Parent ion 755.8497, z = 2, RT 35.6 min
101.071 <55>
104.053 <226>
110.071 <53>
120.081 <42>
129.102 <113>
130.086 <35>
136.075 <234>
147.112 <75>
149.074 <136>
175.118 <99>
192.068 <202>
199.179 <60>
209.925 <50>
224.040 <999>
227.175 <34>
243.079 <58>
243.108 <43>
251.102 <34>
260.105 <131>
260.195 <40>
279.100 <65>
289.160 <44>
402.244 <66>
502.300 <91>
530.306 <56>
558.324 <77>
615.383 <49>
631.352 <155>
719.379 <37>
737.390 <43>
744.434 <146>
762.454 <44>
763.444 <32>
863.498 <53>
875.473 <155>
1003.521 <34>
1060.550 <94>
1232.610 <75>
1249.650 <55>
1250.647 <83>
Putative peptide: YDGDGQMLTQLNR [very high, 99%]
Modifications: none
Chemical formula: C62H99N19O23S
Calculated monoisotopic mass: 1509.6882 Da
Bonds covered: 10 of 12
Order taken from the database: Y1-D2, G3-D4
Ions assigned: 101.07 immonium Q, 104.05 immonium M, 136.08 immonium Y, 175.12 y1, 251.10 a2, 279.10 b2, 289.16 y2, 402.24 y3, 530.31 y4, 631.35 y5, 744.43 y6, 875.47 y7, 1003.52 y8, 1060.55 y9, 1232.61 y11
Probable second peptide in the scan: MQSGNQTFINQLK (2+), giving 147.11 y1, 260.11 b2, 260.20 y2, 502.30 y4, 615.38 y5, 863.50 y7, 1249.65 y11

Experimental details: Digestion enzyme: trypsin. Mass spectrometer used: Q Exactive HF.